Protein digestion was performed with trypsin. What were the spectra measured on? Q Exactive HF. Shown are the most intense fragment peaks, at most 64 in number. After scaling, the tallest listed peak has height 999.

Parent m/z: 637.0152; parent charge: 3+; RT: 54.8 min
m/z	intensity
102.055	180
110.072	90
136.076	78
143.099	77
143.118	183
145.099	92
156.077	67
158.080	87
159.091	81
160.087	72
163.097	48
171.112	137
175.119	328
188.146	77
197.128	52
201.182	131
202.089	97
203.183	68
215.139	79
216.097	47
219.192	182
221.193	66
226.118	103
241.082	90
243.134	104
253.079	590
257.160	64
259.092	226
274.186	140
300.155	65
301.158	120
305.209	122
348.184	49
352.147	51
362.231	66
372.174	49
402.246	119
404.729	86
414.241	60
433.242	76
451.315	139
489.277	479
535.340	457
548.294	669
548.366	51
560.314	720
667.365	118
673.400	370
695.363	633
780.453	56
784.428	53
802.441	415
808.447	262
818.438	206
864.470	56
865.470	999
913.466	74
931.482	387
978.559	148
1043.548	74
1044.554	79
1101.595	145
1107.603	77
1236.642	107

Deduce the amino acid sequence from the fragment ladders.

The precursor is at m/z 637.0152, its charge is 3+, and its neutral mass is 1908.024 Da.

y ladder from the C-terminus, baseline water + proton = 19.018:
y1 175.119: +156.101 = R
y2 274.186: +99.067 = V
y3 402.246: +128.060 = Q
y4 489.277: +87.031 = S
y5 560.314: +71.037 = A
y6 673.400: +113.086 = L/I
y7 802.441: +129.041 = E
y8 931.482: +129.041 = E
y9 1044.554: +113.072 = L/I
y10 1101.595: +57.041 = G
Last y ion to whole peptide (MH+): 807.44 = unidentified residues

The b ions, taken from the N-terminus, build up from a proton (1.007):
b1 362.231: +361.224 = G with the terminal +304.21
b? 548.294: +186.063 = possibly W, or A + D, or E + G
b? 695.363: +147.069 = F
b? 808.447: +113.084 = L/I
b? 865.470: +57.023 = G
b? 978.559: +113.089 = L/I
b? 1107.603: +129.044 = E
b? 1236.642: +129.039 = E

So far the sequence reads [iTRAQ8plex]-G(186.063 Da)FLGLEELASQVR, with masses in place of the unread parts. Any L could be I.

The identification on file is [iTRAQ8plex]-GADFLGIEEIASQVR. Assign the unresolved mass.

- AD: calculated 186.064, observed 186.063
Its calculated mass is 1908.026 Da, and the precursor gives 1908.024.

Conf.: very high
Assignments: [(175.119, "y1"), (274.186, "y2"), (402.246, "y3"), (489.277, "y4"), (560.314, "y5"), (673.400, "y6"), (802.441, "y7"), (931.482, "y8"), (1044.554, "y9"), (1101.595, "y10"), (362.231, "b1"), (548.294, "b3"), (695.363, "b4"), (808.447, "b5"), (865.470, "b6"), (978.559, "b7"), (1107.603, "b8"), (1236.642, "b9"), (257.160, "y2-17"), (784.428, "y7-18"), (913.466, "y8-18"), (780.453, "a5"), (143.118, "LG-28 internal"), (171.112, "LG internal"), (215.139, "IE-28 internal"), (216.097, "SQ internal"), (241.082, "EE-18 internal"), (243.134, "IE internal"), (259.092, "EE internal"), (300.155, "GIE internal"), (372.174, "IEE internal"), (102.055, "E immonium")]